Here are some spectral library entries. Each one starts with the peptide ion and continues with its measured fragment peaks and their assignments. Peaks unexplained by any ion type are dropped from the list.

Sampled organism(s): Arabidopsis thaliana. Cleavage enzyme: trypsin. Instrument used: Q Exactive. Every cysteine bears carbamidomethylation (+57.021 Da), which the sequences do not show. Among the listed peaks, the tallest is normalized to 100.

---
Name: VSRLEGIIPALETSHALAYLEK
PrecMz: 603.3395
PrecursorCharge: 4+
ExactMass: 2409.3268
mz: [514.942,585.340,623.341,631.314,642.358,687.862,723.388,727.450,736.420,755.441,771.905,807.467,840.532,868.527,1031.554,1132.595]
rel_int: [38,5,9,6,27,17,19,41,4,100,79,6,17,34,5,10]
ion: ["y14^3","b5","y5","y11^2","b6","y12^2","y13^2","a7","y6","b7","y14^2","y7","a8","b8","y9","y10"]
Match probability: 99%

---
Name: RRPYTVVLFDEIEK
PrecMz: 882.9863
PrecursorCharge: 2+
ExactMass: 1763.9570
mz: [518.283,624.346,633.306,688.871,745.416,756.426,780.379,795.933,804.934,809.932,855.483,874.476,893.472,1230.664,1247.692,1359.707,1452.760]
rel_int: [15,69,4,51,18,4,5,16,3,58,7,100,4,18,38,14,11]
ion: ["y4","b10^2","y5","b11^2","b12^2","b6-17","y6","y13-18^2","y13^2","b13^2","b7-17","precursor-17^2","y7","b10-17","b10","b11-17","y12"]
Match probability: 85%